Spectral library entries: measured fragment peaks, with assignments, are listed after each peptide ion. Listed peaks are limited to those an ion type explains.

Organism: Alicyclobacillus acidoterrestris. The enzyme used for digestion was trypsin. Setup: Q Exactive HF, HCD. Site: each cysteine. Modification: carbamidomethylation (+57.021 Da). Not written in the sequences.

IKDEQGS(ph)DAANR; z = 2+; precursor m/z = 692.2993
175.119 11.5 "y1"
242.185 14.3 "b2"
431.236 33.6 "y4"
546.263 16.7 "y5"
586.768 47.5 "y11-H3PO4++"
635.757 12.5 "y11++"
643.311 88.1 "p-H3PO4++"
672.306 47.5 "y7-H3PO4"
683.788 10.8 "p-NH3++"
800.367 14.3 "y8-H3PO4"
881.314 8.9 "y8-NH3"
929.408 22.0 "y9-H3PO4"
1009.377 12.3 "y9-H2O"
1044.434 100.0 "y10-H3PO4"
1142.408 32.2 "y10"
ID confidence: 99%

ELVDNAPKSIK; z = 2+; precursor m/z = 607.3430
129.102 60.9 "y1-H2O"
130.086 39.5 "y1-NH3"
147.113 78.0 "y1"
215.139 100.0 "a2"
243.134 50.4 "b2"
486.281 23.4 "y9++"
572.376 53.0 "y5"
598.337 25.8 "p-H2O++"
757.457 27.9 "y7"
872.484 84.2 "y8"
971.555 74.4 "y9"
ID confidence: 99%

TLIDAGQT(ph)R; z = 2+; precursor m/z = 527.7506
175.119 16.0 "y1"
187.144 100.0 "a2"
197.128 3.4 "b2-H2O"
201.123 5.7 "ID-CO internal"
215.139 45.5 "b2"
229.118 6.3 "ID internal"
443.234 8.6 "y4-H3PO4"
514.273 22.7 "y5-H3PO4"
541.214 9.7 "y4"
612.249 18.4 "y5"
629.300 42.6 "y6-H3PO4"
727.276 39.2 "y6"
742.384 43.2 "y7-H3PO4"
840.362 39.7 "y7"
ID confidence: 99%

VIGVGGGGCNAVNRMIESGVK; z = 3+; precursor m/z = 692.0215
129.102 17.4 "y1-H2O"
130.086 3.8 "y1-NH3"
143.118 4.8 "IG-CO internal"
147.113 11.4 "y1"
157.097 3.3 "GV internal"
171.113 3.4 "IG internal"
185.165 55.6 "a2"
213.160 18.4 "b2"
270.181 26.0 "b3"
303.201 5.5 "y3"
390.235 13.5 "y4"
519.279 6.5 "y5"
767.878 3.2 "y14++"
796.386 4.8 "y15++"
824.899 17.2 "y16++"
844.407 3.3 "y17-H2O++"
844.898 6.6 "y17-NH3++"
853.409 100.0 "y17++"
902.945 11.1 "y18++"
922.939 5.5 "y19-NH3++"
931.455 96.4 "y19++"
987.994 5.9 "y20++"
1033.549 5.3 "y9"
ID confidence: 99%